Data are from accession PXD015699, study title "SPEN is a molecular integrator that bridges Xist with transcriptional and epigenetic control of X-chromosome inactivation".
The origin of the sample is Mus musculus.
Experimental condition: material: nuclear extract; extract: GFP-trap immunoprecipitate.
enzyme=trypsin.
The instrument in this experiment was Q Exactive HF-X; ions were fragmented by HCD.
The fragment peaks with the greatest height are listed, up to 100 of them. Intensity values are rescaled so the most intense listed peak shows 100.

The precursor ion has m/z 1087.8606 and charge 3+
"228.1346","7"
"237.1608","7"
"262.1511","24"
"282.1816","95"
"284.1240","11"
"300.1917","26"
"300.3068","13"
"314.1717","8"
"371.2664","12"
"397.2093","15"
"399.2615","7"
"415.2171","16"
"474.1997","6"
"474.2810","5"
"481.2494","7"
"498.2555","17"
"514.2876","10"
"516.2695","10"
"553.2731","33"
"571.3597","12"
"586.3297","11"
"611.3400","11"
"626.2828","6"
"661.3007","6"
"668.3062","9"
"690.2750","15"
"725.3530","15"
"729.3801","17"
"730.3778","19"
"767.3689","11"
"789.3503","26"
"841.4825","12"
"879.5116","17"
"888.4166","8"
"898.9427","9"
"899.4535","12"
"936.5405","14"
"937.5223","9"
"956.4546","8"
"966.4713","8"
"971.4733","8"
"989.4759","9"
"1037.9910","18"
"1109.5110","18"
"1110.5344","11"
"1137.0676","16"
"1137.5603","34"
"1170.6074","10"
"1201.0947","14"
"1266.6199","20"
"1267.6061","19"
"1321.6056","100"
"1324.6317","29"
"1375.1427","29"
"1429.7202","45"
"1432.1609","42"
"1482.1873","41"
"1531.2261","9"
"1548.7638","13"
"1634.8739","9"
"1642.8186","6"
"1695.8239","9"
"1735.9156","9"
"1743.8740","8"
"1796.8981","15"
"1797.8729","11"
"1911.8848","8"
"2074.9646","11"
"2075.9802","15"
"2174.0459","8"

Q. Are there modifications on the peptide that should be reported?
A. None to report.

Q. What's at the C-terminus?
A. Arginine [R].

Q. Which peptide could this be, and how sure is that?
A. VTVVDTDMQVVYDTFVKPDNEVVDYNTR
Estimated probability: 0.99
Other possibilities: none found

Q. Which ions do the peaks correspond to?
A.
y11: 1321.6056
b3-H2O: 282.1816
y24^2: 1432.1609
y19^2+i: 1137.5603
y4: 553.2731
b3: 300.1917
y21^2: 1266.6199
y17^2: 1037.9910
y9: 1109.5110
int TVVD: 415.2171
y19^2: 1137.0676
y17+i: 2075.9802
y12^2: 725.3530
y15: 1796.8981
y20^2: 1201.0947
y13: 1548.7638
a4: 371.2664
y6: 767.3689
y17: 2074.9646
b5: 514.2876
y5: 668.3062
y15^2: 898.9427
b9: 989.4759
y14: 1695.8239
y26^2: 1531.2261
y18: 2174.0459
y16^2: 956.4546
int VVD: 314.1717
y16: 1911.8848
int QV: 228.1346
b4: 399.2615
y11^2: 661.3007
int DMQV: 474.1997

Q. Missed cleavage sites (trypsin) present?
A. Count: 0.

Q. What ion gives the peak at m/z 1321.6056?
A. At m/z 1321.6056: y11, corresponding to the last 11 residues (PDNEVVDYNTR), charge 1+.

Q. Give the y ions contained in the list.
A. y4, y5, y6, y9, y11, y12, y13, y14, y15, y16, y17, y18, y19, y20, y21, y24 and y26.

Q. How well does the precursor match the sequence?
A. That is an error of +1.6 ppm, since the calculated m/z is 1087.8589.